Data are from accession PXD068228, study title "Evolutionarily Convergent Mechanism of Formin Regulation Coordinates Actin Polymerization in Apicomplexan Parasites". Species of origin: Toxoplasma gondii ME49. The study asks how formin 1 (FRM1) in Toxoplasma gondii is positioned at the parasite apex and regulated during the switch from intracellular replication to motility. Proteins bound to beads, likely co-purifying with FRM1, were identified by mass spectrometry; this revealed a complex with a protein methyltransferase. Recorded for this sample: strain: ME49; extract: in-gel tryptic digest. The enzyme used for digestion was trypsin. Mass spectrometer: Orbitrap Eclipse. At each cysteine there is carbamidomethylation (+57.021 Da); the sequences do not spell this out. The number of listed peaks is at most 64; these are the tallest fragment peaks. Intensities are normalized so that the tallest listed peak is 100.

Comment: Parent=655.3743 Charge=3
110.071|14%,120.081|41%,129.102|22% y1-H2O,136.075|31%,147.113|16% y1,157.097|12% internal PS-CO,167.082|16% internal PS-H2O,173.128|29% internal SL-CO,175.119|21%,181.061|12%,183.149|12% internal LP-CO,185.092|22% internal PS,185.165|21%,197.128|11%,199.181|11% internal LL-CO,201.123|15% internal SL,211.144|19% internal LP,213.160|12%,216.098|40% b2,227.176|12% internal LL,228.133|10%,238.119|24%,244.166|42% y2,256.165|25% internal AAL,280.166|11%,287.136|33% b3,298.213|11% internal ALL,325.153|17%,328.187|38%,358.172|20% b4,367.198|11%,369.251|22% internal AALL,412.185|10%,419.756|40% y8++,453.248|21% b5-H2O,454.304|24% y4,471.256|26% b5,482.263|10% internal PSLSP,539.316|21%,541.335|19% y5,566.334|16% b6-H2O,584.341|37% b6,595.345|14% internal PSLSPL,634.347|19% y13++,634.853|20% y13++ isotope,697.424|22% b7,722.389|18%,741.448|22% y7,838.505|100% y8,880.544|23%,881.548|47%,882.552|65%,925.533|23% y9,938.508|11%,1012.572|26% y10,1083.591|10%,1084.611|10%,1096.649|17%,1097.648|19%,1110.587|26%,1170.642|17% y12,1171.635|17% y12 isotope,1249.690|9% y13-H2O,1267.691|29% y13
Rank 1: SQAALLLPSASSPSLSPLPK - firm, 99%
Theoretical neutral mass: 1963.0990 Da; Matched intensity: 62%; Bonds covered: 15 of 19; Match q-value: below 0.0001; Taxon: Toxoplasma gondii; Measured neutral mass: 1963.101 Da; Order taken from the database: S1-Q2, S9-A10, S14-L15, P17-L18